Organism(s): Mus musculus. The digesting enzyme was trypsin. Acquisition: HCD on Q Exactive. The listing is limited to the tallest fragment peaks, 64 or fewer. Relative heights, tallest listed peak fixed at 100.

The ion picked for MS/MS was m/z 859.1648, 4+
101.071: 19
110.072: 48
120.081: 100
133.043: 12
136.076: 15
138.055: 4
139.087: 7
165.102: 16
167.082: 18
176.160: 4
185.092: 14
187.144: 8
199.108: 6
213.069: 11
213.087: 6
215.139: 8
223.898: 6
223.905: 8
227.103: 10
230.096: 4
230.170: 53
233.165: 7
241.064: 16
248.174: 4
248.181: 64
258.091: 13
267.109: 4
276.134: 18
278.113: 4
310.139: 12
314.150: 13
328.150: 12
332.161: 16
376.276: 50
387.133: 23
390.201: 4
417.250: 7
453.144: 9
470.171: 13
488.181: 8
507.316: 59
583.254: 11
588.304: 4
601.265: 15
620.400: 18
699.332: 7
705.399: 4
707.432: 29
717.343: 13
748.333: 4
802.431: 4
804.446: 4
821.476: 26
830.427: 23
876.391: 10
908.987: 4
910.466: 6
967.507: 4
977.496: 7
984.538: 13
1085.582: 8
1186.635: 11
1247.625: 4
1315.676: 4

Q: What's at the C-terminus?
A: K (lysine).

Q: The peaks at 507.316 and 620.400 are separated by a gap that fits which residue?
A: Delta = 113.084; match: leucine or isoleucine (L/I) (residue mass 113.084).

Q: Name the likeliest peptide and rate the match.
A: C[Carbamidomethyl]PETLFQPSFIGM[Oxidation]ESAGIHETTYNSIMK[TMT6plex]
Reliability: secure
Other candidates: none

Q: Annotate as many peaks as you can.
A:
120.081,imm F
507.316,y2
230.170,whole tag
376.276,y1
110.072,imm H
707.432,y4
821.476,y5
387.133,b3
101.071,imm Q
276.134,internal FQ
620.400,y3
167.082,internal PS-H2O
332.161,internal PSF
136.076,imm Y
601.265,b5
185.092,internal PS
258.091,b2
314.150,internal PSF-H2O
470.171,b4-H2O
984.538,y6
310.139,internal PET-H2O
328.150,internal PET
133.043,a1
583.254,b5-H2O
1186.635,y8
227.103,internal PE
876.391,b7
187.144,internal TL-CO
1085.582,y7
215.139,internal TL
488.181,b4
199.108,internal PE-CO
748.333,b6
267.109,internal HE
804.446,y5-NH3
230.096,a2
588.304,internal PETLF
1315.676,y9
278.113,internal YN
967.507,y6-NH3

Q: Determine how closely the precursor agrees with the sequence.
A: That is an error of +1.7 ppm, since the calculated m/z is 859.1633.

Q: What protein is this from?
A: Actin, alpha skeletal muscle (Acta1, P68134), residues 259 to 286; number of other genes with the same peptide: 4.

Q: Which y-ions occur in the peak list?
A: y1, y2, y3, y4, y5, y6, y7, y8 and y9.